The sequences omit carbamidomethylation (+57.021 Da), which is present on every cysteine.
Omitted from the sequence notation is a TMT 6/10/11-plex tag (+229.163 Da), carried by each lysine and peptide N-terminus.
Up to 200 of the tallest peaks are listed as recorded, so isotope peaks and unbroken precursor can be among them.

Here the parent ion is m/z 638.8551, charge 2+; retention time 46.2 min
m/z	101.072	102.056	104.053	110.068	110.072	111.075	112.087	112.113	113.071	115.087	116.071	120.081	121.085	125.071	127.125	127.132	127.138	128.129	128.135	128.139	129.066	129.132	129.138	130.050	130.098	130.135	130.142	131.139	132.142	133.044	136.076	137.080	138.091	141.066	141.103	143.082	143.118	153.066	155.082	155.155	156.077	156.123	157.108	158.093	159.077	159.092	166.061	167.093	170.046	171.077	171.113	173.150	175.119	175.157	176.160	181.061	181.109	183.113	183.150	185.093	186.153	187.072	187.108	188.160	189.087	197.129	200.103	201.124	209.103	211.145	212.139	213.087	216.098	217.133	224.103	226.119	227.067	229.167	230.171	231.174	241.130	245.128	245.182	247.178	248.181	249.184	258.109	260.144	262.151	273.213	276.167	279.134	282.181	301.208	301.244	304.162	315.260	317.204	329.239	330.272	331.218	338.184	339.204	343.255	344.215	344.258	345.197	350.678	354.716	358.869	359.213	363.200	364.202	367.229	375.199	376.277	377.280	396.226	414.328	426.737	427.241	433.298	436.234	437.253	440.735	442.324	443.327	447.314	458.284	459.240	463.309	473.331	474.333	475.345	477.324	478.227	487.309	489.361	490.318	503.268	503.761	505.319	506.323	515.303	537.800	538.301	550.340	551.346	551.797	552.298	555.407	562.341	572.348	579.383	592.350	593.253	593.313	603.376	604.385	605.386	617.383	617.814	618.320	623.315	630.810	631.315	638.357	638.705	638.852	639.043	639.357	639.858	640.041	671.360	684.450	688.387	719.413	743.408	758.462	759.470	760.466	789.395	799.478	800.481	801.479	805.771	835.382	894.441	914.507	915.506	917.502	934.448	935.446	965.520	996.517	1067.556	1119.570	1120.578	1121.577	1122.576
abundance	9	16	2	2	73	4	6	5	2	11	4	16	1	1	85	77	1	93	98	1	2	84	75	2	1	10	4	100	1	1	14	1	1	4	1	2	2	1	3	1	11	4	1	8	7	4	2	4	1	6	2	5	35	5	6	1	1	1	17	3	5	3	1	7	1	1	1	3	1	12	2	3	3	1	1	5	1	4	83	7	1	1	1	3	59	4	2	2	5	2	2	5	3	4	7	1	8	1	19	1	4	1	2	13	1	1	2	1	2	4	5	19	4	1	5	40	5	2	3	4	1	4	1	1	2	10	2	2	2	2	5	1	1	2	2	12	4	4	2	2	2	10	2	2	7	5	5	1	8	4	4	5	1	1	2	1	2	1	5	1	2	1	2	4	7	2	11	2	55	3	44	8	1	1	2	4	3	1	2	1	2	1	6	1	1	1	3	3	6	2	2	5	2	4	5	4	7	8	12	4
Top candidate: LVLEDDSTR
Confidence in the match: confident
Other candidates: none
PTMs: only the fixed ones
Molecular formula: C51[13C]4H94N13[15N]O20
Theoretical neutral mass: 1275.6873 Da
Precursor mass error: +6.5 ppm
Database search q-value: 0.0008
Species: Oreochromis niloticus
Stretches of unproven order: none
Assigned peaks: y1 = 175.12, y2 = 276.17, y3 = 363.20, y4 = 478.23, y5 = 593.25, y7 = 835.38, y8 = 934.45, b1 = 343.26, b2 = 442.32, b3 = 555.41, b4 = 684.45, b5 = 799.48, b6 = 914.51, y1-18 = 157.11, y1-17 = 158.09, a1 = 315.26, a2 = 414.33, precursor^2 = 638.85, imm. E = 102.06, imm. R-17 = 112.09, cleaved tag = 230.17, tag reporter = 127.13, tag reporter = 127.13, tag reporter = 127.14, tag reporter = 128.13, tag reporter = 128.14, tag reporter = 128.14, tag reporter = 129.13, tag reporter = 129.14, tag reporter = 130.14, tag reporter = 130.14, tag reporter = 131.14, tag reporter M+1 = 132.14, cleaved tag M+1 = 231.17, b1 M+1 = 344.26, y3 M+1 = 364.20, b2 M+1 = 443.33, precursor^2 M+1 = 639.36, precursor^2 M+2 = 639.86, b5 M+1 = 800.48, b5 M+2 = 801.48, b6 M+1 = 915.51, y8 M+1 = 935.45

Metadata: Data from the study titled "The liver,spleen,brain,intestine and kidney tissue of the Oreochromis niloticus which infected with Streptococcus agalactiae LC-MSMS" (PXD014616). This sample is of Oreochromis niloticus niloticus origin. Sample conditions: fraction: 5. The protein sample was treated with trypsin for digestion. Acquisition: HCD on Q Exactive.